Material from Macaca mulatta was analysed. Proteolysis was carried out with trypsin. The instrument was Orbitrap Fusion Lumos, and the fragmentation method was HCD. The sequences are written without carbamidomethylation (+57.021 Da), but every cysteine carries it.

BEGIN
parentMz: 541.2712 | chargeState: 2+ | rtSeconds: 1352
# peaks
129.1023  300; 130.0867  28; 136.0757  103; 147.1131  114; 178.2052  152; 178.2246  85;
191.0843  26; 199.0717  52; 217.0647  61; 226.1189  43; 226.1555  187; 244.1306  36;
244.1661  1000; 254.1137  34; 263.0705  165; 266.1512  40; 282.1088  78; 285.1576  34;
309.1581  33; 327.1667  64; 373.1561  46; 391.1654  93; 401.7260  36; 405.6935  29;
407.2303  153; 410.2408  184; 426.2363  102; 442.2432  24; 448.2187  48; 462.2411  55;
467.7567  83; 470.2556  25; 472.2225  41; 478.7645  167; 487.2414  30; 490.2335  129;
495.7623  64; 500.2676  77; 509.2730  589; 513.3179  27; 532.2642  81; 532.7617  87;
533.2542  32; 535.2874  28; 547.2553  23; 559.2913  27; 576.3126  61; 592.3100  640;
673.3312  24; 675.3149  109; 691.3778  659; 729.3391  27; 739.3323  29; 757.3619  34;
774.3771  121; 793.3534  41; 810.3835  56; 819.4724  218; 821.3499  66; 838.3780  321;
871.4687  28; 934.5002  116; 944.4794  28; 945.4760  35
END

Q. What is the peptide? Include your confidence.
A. M[+15.9949]DKVGQYPK (0.99)

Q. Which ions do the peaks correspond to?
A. 129.1023: y1-H2O, 130.0867: y1-NH3, 136.0757: immonium Y, 147.1131: y1, 199.0717: b2-CH4SO, 226.1555: y2-H2O, 244.1306: DK internal, 244.1661: y2, 263.0705: b2, 285.1576: VGQ internal, 327.1667: b3-CH4SO, 373.1561: b3-H2O, 391.1654: b3, 401.7260: y7-NH3^2, 407.2303: y3, 410.2408: y7^2, 426.2363: b4-CH4SO, 448.2187: VGQY internal, 462.2411: a4, 467.7567: y8^2, 472.2225: b4-H2O, 490.2335: b4, 509.2730: p-CH4SO^2, 532.2642: p-H2O^2, 532.7617: p-NH3^2, 535.2874: y4, 547.2553: b5, 592.3100: y5, 675.3149: b6, 691.3778: y6, 774.3771: b7-CH4SO, 810.3835: a7, 819.4724: y7, 821.3499: b7-NH3, 838.3780: b7, 934.5002: y8

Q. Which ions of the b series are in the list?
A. b2, b3, b4, b5, b6 and b7.

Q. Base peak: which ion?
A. Peak at m/z 244.1661, assigned y2: the last 2 residues (PK), charge 1+.